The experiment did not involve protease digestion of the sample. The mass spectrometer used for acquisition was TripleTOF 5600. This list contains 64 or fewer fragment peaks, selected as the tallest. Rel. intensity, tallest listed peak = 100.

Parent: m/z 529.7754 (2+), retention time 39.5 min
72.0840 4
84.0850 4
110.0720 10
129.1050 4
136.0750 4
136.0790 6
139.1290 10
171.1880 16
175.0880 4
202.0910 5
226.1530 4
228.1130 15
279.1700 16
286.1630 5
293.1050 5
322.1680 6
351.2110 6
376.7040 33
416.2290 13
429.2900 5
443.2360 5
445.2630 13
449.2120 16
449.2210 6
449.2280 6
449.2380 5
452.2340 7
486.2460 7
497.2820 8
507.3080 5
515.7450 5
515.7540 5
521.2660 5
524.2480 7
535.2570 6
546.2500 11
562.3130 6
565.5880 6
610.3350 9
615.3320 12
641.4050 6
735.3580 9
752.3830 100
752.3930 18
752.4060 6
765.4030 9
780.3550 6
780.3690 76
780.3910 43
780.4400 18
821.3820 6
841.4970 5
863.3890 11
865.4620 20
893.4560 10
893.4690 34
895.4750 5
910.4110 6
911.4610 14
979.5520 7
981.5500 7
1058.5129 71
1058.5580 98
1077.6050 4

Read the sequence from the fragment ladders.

Precursor neutral mass is 1057.536 Da (m/z 529.7754, charge state 2+).

Beginning at water plus a proton (19.018), read the y ions from the C-terminus:
y2 279.1700: +260.1522 = a mass that would fit F + L/I
y3 416.2290: +137.0590 = H
y5 610.3350: +194.1060 = perhaps P + P
y7 895.4750: +285.1400 = a mass that would fit E + R, or V + W
Taking the last y ion from MH+ leaves 163.07 = Y

For the b series, read from the N-terminus and start from a proton (1.007):
b(n) 449.2120: +448.2047 = an unassigned stretch
b(n) 780.3690: +331.1570 = an unassigned stretch
b(n) 893.4690: +113.1000 = L/I
Gap between the last b ion and the whole peptide (MH+, less water): 147.06 = F

Putting the steps together: Y(285.1400 Da)(194.1060 Da)HLF. This is not a full sequence. Each L may be isoleucine.

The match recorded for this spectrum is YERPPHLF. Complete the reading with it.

Gap 285.1400 -> ER (285.144)
Gap 194.1060 -> PP (194.106)
Calculated mass 1057.535 Da; observed 1057.536 Da.

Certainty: 0.98
Peak annotations: 110.0720 [imm(H)], 136.0750 [imm(Y)], 279.1700 [y(2)+], 322.1680 [b(5)++], 351.2110 [int(RPP)], 416.2290 [y(3)+], 449.2120 [b(3)+], 521.2660 [prec-NH3++], 610.3350 [y(5)+], 752.3830 [a(6)+], 780.3690 [b(6)+], 865.4620 [a(7)+], 893.4690 [b(7)+], 895.4750 [y(7)+]